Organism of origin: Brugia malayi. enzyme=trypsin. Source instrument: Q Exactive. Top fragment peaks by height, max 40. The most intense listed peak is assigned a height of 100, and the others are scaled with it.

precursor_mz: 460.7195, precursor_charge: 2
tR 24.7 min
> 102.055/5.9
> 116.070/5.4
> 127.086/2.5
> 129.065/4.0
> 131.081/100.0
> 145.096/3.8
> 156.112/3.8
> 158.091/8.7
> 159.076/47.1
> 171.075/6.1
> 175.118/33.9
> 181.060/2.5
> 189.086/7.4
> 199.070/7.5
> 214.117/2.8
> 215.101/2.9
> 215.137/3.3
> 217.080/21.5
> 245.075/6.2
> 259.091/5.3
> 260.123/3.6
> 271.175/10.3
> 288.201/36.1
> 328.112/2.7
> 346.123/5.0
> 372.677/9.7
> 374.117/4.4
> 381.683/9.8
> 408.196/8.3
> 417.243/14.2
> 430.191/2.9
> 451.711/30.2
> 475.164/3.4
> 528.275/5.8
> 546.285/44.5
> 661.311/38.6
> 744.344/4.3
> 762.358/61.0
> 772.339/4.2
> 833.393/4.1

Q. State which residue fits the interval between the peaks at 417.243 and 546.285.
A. The difference is 129.042, which corresponds to glutamate (E), residue mass 129.043.

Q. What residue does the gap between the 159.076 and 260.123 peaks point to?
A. Measured gap 101.047 versus residue mass 101.048: a match to threonine (T).

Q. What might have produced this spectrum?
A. SATDEEIR - confident, 99%

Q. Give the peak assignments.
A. immonium E 102.055, a2 131.081, y1-17 158.091, b2 159.076, y1 175.118, internal TD-28 189.086, internal TD-18 199.070, internal TD 217.080, internal DE 245.075, internal EE 259.091, b3 260.123, y2-17 271.175, y2 288.201, internal TDE-18 328.112, internal TDE 346.123, y6-18^2 372.677, internal DEE 374.117, y6^2 381.683, y7-18^2 408.196, y3 417.243, parent-18^2 451.711, internal TDEE 475.164, y4-18 528.275, y4 546.285, y5 661.311, y6-18 744.344, y6 762.358, y7 833.393

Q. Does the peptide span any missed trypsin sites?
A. No site was missed.

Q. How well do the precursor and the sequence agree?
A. theoretical_mz=460.7196; error=-0.3 ppm.

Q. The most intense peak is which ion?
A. The peak at m/z 131.081 is assigned to a2, which represents the first 2 residues (SA), charge 1+, minus CO.

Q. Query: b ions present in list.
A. b2 and b3.